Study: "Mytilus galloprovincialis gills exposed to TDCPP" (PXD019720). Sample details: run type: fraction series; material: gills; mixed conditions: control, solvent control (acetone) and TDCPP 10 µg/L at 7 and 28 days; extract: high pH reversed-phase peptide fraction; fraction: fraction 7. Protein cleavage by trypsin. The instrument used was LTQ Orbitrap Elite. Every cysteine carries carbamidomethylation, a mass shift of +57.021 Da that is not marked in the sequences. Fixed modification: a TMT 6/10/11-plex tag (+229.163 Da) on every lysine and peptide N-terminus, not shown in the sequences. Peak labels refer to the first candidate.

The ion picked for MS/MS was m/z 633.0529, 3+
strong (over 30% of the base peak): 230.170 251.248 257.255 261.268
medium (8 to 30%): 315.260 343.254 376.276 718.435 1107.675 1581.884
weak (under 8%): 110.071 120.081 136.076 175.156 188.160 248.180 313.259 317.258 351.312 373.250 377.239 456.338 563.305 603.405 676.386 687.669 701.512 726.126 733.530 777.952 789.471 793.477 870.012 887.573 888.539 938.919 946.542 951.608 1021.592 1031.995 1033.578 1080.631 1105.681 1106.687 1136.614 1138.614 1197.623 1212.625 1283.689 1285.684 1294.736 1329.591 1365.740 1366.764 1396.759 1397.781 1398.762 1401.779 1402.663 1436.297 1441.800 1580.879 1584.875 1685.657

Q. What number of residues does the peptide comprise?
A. Its length is 10 residues.

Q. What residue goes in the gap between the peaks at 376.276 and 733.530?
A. Delta = 357.254; match: lysine (K) with a TMT 6/10/11-plex tag (residue mass 357.258).

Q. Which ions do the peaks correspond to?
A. 376.276 = y1, 733.530 = y2, 951.608 = y4, 1294.736 = y7, 1441.800 = y8, 777.952 = y9^2+, 343.254 = b1, 456.338 = b2, 603.405 = b3, 718.435 = b4, 946.542 = b6, 1033.578 = b7, 315.260 = a1, 120.081 = F immonium, 230.170 = intact tag

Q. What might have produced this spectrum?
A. IIFDVESMKK - very strong, 99%

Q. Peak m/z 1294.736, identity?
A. The signal at m/z 1294.736 is annotated y7: the last 7 residues (DVESMKK), charge 1+.

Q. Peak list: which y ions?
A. y1, y2, y4, y7, y8 and y9.

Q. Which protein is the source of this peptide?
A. Poly [ADP-ribose] polymerase (MGAL_10B060864, A0A8B6H758), residues 652 to 661.